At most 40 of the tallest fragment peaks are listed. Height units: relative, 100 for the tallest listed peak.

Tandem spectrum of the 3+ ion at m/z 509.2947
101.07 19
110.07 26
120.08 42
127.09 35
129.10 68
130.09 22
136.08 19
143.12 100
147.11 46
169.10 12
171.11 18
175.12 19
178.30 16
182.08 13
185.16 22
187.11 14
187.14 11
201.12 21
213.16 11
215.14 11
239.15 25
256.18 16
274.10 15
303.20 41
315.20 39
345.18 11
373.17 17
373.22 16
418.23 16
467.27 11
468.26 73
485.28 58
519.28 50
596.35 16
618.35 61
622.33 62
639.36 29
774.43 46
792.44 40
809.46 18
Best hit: VRPDK[+43.0058]LGVVTDGVK
Est. probability: 90%
Modifications: carbamylation on K5
Precursor mass error: -0.1 ppm
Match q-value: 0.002
Order not shown by the fragments: V1-R2, P3-D4, G12-V13
Ions assigned: 147.11 is y1, 303.20 is y3, 418.23 is y4, 519.28 is y5, 618.35 is y6, 774.43 is y8, 256.18 is b2, 468.26 is b4, 639.36 is b5, 809.46 is b7, 129.10 is y1-H2O, 130.09 is y1-NH3, 239.15 is b2-NH3, 120.08 is b2-NH3++, 622.33 is b5-NH3, 792.44 is b7-NH3, 143.12 is int. LG-CO, 171.11 is int. LG, 201.12 is int. VT, 274.10 is int. TDG, 373.17 is int. VTDG

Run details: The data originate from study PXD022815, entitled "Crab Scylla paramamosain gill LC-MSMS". The analysed material came from Scylla paramamosain. The protease used was trypsin. The peptide ions were fragmented by HCD; the mass spectrometer was Orbitrap Fusion Lumos.